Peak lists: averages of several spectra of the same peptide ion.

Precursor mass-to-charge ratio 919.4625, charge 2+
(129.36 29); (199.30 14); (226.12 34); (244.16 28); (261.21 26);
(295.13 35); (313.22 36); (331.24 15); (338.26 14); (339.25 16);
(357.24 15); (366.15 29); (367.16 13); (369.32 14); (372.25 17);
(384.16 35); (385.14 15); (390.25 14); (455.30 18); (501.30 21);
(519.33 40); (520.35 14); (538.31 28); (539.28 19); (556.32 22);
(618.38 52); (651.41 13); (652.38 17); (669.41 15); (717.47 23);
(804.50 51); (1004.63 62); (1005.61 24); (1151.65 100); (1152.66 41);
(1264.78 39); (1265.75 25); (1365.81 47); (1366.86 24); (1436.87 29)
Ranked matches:
* ENSAATLFSLSVVEENK (0.99)
Calculated monoisotopic mass: 1836.9105 Da | Intensity explained: 76% | Residues the ladder does not order: E1-N2, S9-L10, N16-K17
Interpreted peaks: [(226.12, "b2-H2O"), (244.16, "b2"), (261.21, "y2"), (313.22, "b3-H2O"), (331.24, "b3"), (372.25, "y3-H2O"), (384.16, "b4-H2O"), (390.25, "y3"), (455.30, "b5-H2O"), (501.30, "y4-H2O"), (519.33, "y4"), (520.35, "y4 isotope"), (556.32, "b6-H2O"), (618.38, "y5"), (669.41, "b7-H2O"), (717.47, "y6"), (804.50, "y7"), (1004.63, "y9"), (1005.61, "y9 isotope"), (1151.65, "y10"), (1152.66, "y10 isotope"), (1264.78, "y11"), (1265.75, "y11 isotope"), (1365.81, "y12"), (1366.86, "y12 isotope"), (1436.87, "y13")]

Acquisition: The sample analysed here came from Zea mays. The experiment used HCD for fragmentation. Fragment m/z values are accurate only to about 0.5.